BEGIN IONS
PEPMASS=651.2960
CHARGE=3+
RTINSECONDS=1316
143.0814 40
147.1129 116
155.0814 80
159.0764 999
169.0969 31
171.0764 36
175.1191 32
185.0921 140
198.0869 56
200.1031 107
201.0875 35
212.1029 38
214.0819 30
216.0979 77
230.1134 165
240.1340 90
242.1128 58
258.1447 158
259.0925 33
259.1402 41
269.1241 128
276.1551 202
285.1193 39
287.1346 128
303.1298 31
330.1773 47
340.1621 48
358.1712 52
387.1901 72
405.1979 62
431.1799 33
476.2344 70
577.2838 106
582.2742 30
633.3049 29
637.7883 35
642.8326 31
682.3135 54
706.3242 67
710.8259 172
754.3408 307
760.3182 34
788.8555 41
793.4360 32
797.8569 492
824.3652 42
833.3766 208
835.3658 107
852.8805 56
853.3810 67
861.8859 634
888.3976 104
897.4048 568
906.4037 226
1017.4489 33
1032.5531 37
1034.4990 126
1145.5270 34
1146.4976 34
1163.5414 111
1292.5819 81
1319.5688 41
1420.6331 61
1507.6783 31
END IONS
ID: SAAGASSGAEEKAEETAEEK (firm)
Precursor error: +0.4 ppm; Cleavages seen: 18 of 19; Organism: Myxococcus xanthus; Measured neutral mass: 1950.866 Da
What each peak is: 159.0764 b2; 861.8859 y17(2+); 897.4048 y18(2+); 797.8569 y15(2+); 754.3408 y14(2+); 906.4037 y8; 833.3766 y16(2+); 276.1551 y2; 710.8259 y13(2+); 230.1134 b3; 258.1447 y2-H2O; 269.1241 b4-H2O; 287.1346 b4; 1034.4990 y9; 147.1129 y1; 1163.5414 y10; 835.3658 y7; 200.1031 int AAG; 577.2838 y5; 888.3976 y8-H2O; 1292.5819 y11; 216.0979 int GAS; 387.1901 y3-H2O; 476.2344 y4; 706.3242 y6; 853.3810 y17-H2O(2+) iso1; 405.1979 y3; 1420.6331 y13; 198.0869 int GAS-H2O; 852.8805 y17-H2O(2+); 682.3135 y12(2+); 358.1712 b5; 340.1621 b5-H2O; 330.1773 a5; 824.3652 y16-H2O(2+); 259.1402 a4; 788.8555 y15-H2O(2+); 143.0814 int AA; 212.1029 b3-H2O; 201.0875 int AE; 637.7883 y11-H2O(2+); 1145.5270 y10-H2O; 259.0925 int EE; 431.1799 int AEET; 1507.6783 y14; 303.1298 int GASS; 582.2742 y10(2+)

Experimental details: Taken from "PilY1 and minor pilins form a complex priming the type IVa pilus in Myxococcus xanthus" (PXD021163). Sample origin: Myxococcus xanthus DK 1622. The sample: strain: DK1622 derivative. The peptides come from proteins digested with trypsin. The mass spectrometer used for acquisition was Q Exactive.